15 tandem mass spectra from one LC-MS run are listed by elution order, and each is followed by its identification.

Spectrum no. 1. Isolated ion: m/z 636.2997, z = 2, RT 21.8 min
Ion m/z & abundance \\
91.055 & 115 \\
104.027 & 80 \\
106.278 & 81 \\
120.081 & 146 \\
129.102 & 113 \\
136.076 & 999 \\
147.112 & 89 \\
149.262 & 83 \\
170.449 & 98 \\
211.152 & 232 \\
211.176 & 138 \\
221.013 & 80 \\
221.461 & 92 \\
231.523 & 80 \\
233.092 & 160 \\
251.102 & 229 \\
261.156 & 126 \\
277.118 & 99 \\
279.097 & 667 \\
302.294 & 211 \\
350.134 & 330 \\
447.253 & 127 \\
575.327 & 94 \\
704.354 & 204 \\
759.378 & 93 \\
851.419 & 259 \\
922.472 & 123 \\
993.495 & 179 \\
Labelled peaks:
* 147.11 = y1 +K
* 261.16 = y2 +N
* 447.25 = y4 +SV
* 704.35 = y6 +EQ
* 851.42 = y7 +F
* 922.47 = y8 +A
* 993.50 = y9 +A
* 279.10 = b2 +YD
* 350.13 = b3 +A
* 129.10 = y1-H2O
* 251.10 = a2
* 277.12 = int FE
* 120.08 = immonium F
* 136.08 = immonium Y
Peptide call: YDAAFEQSVNK
Assignment confidence: confident, 99%
Other contenders: none found

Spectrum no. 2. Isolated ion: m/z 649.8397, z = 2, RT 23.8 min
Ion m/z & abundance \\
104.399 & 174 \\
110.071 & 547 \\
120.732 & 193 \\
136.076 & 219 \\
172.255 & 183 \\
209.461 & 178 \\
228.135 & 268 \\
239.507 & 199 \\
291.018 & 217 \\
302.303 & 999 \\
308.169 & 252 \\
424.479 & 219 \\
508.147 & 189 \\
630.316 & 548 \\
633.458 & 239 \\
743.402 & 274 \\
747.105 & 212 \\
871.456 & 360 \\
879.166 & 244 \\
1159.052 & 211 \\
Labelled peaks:
* 630.32 = y6
* 743.40 = y7 +I
* 871.46 = y8 +Q
* 228.14 = b2 +LN
Peptide call: LNAEQIGPDVSR
Assignment confidence: fairly confident, 90%
Other contenders: none found

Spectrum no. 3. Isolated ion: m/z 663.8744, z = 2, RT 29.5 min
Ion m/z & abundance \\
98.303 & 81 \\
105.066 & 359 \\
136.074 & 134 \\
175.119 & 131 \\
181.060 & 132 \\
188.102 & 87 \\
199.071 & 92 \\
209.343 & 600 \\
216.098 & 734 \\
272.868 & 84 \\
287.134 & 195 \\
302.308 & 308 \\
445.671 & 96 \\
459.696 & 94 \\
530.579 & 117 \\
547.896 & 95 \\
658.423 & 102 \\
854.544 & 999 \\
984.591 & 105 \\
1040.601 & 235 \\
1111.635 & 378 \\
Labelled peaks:
* 175.12 = y1 +R
* 658.42 = y6
* 854.54 = y8 +PV
* 1040.60 = y10 +GE
* 1111.64 = y11 +A
* 216.10 = b2 +SQ
* 287.13 = b3 +A
* 199.07 = b2-NH3
* 188.10 = a2
Peptide call: SQAGEPVVIASIR
Assignment confidence: fairly confident, 90%
Other contenders: none found

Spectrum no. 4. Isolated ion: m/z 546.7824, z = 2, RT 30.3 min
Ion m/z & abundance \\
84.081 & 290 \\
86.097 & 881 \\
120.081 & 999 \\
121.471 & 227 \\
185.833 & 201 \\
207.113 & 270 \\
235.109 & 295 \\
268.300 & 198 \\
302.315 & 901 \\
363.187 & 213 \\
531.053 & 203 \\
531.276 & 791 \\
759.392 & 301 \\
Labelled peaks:
* 363.19 = y3 +TDK
* 531.28 = y5 +PA
* 759.39 = y7 +LD
* 235.11 = b2 +FS
* 207.11 = a2
* 84.08 = immonium K-NH3
* 86.10 = immonium L/I
* 120.08 = immonium F
Peptide call: FSVLDPATDK
Assignment confidence: fairly confident, 90%
Other contenders: none found

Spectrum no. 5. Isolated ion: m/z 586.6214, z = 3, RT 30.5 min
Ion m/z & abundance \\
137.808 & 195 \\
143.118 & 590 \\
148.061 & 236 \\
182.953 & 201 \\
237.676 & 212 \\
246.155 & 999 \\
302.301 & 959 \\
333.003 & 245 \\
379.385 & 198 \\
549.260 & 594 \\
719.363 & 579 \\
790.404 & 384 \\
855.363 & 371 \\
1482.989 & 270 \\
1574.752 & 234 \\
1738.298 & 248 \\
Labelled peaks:
* 246.16 = y2 +AR
* 549.26 = y5 +TSD
* 719.36 = y7 +GL
* 790.40 = y8 +A
* 855.36 = b8
Peptide call: IDDHM(+15.99)GIGIAGLTSDAR
Assignment confidence: fairly confident, 90%
Other contenders: none found

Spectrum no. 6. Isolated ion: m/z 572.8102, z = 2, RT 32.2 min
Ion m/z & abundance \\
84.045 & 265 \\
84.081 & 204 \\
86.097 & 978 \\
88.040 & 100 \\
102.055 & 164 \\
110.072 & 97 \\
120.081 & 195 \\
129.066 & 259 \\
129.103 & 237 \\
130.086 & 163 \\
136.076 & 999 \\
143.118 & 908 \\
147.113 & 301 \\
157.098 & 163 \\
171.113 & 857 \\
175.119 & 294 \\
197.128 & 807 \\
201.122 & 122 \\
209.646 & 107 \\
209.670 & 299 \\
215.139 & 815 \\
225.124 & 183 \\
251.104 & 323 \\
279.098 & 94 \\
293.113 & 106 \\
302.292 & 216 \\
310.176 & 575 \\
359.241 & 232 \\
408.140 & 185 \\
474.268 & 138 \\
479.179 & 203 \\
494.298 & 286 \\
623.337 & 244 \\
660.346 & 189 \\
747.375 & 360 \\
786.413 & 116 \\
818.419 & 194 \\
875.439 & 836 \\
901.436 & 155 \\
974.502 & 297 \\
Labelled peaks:
* 175.12 = y1 +R
* 359.24 = y3 +AI
* 474.27 = y4 +D
* 660.35 = y5 +W
* 747.38 = y6 +S
* 818.42 = y7 +A
* 875.44 = y8 +G
* 974.50 = y9 +V
* 171.11 = b2 +AV
* 143.12 = a2
* 86.10 = immonium L/I
* 88.04 = immonium D
Peptide call: AVVGASWDAIR
Assignment confidence: confident, 99%
Other contenders: none found

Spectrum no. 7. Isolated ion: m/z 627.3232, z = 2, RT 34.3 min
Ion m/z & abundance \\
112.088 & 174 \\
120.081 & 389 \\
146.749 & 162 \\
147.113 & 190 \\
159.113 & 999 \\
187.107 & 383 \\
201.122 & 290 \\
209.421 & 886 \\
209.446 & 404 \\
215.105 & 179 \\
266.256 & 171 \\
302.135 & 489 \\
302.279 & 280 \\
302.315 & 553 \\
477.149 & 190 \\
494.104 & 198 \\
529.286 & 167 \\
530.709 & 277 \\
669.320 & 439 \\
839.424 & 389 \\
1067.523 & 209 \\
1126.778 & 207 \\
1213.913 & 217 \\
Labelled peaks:
* 147.11 = y1 +K
* 669.32 = y7
* 839.42 = y9 +GI
* 187.11 = b2 +SV
* 302.14 = b3 +D
* 159.11 = a2
* 201.12 = int IS
* 120.08 = immonium F
Peptide call: SVDLGISGFSSGK
Assignment confidence: fairly confident, 90%
Other contenders: none found

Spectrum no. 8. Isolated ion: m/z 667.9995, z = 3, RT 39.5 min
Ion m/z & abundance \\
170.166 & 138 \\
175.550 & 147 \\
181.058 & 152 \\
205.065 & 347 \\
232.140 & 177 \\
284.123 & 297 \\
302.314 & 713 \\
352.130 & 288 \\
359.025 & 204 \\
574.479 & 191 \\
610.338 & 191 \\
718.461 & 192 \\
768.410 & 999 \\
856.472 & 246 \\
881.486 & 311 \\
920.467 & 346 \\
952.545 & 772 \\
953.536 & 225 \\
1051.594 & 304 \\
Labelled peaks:
* 232.14 = y2 +GR
* 610.34 = y6
* 768.41 = y8 +TG
* 881.49 = y9 +L
* 1051.59 = y11 +VA
* 205.07 = b2 +M(+15.99)G
* 352.13 = b3 +F
Peptide call: M(+15.99)GFNDQEIVALTGGHALGR
Assignment confidence: fairly confident, 90%
Other contenders: none found

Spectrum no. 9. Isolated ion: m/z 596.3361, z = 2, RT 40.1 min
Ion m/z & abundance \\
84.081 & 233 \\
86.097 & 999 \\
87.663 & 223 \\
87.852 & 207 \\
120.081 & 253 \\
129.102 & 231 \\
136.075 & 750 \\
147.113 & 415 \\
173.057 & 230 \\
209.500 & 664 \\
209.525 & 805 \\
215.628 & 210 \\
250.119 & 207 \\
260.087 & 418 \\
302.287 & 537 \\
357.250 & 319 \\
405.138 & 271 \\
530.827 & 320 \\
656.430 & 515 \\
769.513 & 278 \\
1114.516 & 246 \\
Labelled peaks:
* 147.11 = y1 +K
* 357.25 = y3 +PI
* 656.43 = y6 +VLS
* 769.51 = y7 +I
* 173.06 = b2 +DG
* 260.09 = b3 +S
* 129.10 = y1-H2O
* 405.14 = b4-H2O
* 84.08 = immonium K-NH3
* 86.10 = immonium L/I
* 136.08 = immonium Y
Peptide call: DGSYIVLSPIK
Assignment confidence: confident, 99%
Other contenders: none found

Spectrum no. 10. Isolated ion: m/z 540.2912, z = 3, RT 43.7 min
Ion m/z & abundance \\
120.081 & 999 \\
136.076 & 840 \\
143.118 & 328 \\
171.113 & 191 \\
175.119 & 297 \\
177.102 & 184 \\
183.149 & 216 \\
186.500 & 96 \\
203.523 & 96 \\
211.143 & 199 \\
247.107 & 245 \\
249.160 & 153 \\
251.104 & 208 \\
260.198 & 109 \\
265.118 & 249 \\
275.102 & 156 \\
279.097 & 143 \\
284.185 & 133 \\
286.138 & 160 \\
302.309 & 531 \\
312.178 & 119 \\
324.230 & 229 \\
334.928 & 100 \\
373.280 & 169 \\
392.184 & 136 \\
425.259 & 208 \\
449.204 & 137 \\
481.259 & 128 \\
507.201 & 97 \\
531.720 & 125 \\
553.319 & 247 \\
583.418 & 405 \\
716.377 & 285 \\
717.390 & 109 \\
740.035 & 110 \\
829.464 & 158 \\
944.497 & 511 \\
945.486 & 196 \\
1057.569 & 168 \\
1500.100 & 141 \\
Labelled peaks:
* 175.12 = y1 +R
* 312.18 = y2 +H
* 425.26 = y3 +I
* 553.32 = y4 +Q
* 716.38 = y5 +Y
* 829.46 = y6 +L
* 944.50 = y7 +D
* 1057.57 = y8 +I
* 171.11 = b2 +LG
* 143.12 = a2
* 286.14 = int GLD
* 449.20 = int GLDY
* 136.08 = immonium Y
Peptide call: LGLDYIDLYQIHR
Assignment confidence: confident, 99%
Other contenders: none found

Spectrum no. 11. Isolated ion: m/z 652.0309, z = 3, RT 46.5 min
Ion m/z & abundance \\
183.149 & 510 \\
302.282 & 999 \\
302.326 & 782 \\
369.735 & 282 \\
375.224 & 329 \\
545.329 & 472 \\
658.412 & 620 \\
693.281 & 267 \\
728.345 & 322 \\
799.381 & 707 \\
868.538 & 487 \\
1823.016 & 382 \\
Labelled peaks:
* 375.22 = y3 +VEK
* 545.33 = y5 +GI
* 658.41 = y6 +L
* 728.35 = b7
* 799.38 = b8 +A
Peptide call: VPATETEAISSPLLGIVEK
Assignment confidence: fairly confident, 90%
Other contenders: none found

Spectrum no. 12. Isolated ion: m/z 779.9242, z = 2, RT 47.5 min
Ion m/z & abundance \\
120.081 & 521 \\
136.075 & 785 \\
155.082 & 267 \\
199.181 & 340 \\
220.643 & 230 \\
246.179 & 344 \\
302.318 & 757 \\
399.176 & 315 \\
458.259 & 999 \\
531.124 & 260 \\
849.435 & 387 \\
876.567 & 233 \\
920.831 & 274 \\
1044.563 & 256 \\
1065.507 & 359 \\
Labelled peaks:
* 246.18 = y2 +VK
* 458.26 = y4 +PD
* 849.44 = y7 +YID
* 1065.51 = y9 +SE
* 199.18 = a2
* 155.08 = int GP
* 136.08 = immonium Y
Peptide call: ILGPLSEYIDPDVK
Assignment confidence: fairly confident, 90%
Other contenders: none found

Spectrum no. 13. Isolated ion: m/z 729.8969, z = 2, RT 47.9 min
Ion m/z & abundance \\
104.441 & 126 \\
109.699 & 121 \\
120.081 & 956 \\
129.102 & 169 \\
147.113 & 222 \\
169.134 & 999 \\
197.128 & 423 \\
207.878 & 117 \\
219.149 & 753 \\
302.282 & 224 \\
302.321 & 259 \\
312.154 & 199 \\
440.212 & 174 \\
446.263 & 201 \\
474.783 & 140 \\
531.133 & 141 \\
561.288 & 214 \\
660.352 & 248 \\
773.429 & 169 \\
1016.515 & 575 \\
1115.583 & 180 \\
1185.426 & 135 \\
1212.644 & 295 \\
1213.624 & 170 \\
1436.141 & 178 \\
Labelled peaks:
* 147.11 = y1 +K
* 446.26 = y4 +EAV
* 561.29 = y5 +D
* 660.35 = y6 +V
* 773.43 = y7 +L
* 1016.52 = y9 +DQ
* 1115.58 = y10 +V
* 1212.64 = y11 +P
* 1213.62 = b11
* 129.10 = y1-H2O
* 219.15 = a2
* 169.13 = int PV-CO
* 197.13 = int PV
* 312.15 = int PVD
* 440.21 = int PVDQ
* 120.08 = immonium F
Peptide call: VFPVDQLVDEAVK
Assignment confidence: confident, 99%
Other contenders: none found

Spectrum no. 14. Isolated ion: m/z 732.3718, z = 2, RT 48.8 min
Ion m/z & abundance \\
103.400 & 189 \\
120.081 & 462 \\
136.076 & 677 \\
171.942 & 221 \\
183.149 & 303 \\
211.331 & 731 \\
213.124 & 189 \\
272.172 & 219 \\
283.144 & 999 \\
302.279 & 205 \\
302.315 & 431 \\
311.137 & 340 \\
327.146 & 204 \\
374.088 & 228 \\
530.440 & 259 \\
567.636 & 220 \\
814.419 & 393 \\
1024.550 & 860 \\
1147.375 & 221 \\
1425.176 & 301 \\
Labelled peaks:
* 272.17 = y2 +PR
* 814.42 = y6
* 1024.55 = y8 +PI
* 311.14 = b2 +YF
* 283.14 = a2
* 120.08 = immonium F
* 136.08 = immonium Y
Peptide call: YFEPIWNELPR
Assignment confidence: fairly confident, 90%
Other contenders: none found

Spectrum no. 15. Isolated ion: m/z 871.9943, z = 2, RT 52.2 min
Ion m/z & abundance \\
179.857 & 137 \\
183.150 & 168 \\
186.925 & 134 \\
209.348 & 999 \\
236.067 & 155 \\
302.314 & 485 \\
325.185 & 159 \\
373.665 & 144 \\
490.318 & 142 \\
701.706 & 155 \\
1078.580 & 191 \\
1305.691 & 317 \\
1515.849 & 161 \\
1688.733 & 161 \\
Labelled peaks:
* 1078.58 = y9
* 1305.69 = y12 +GGL
* 1515.85 = y14 +PL
* 325.19 = b3 +INP
Peptide call: INPLGGLTYDNLALIR
Assignment confidence: fairly confident, 90%
Other contenders: none found

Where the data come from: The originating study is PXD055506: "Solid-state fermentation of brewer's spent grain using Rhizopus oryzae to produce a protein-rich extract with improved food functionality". The study covers Hordeum vulgare and Rhizopus arrhizus. Proteins extracted in iST PreOmics Lyse buffer with focused ultrasonication, digested with the iST PreOmics kit; LC-MS/MS on a Q Exactive HF. Digestion of the proteins employed trypsin. Measured on Q Exactive HF (HCD).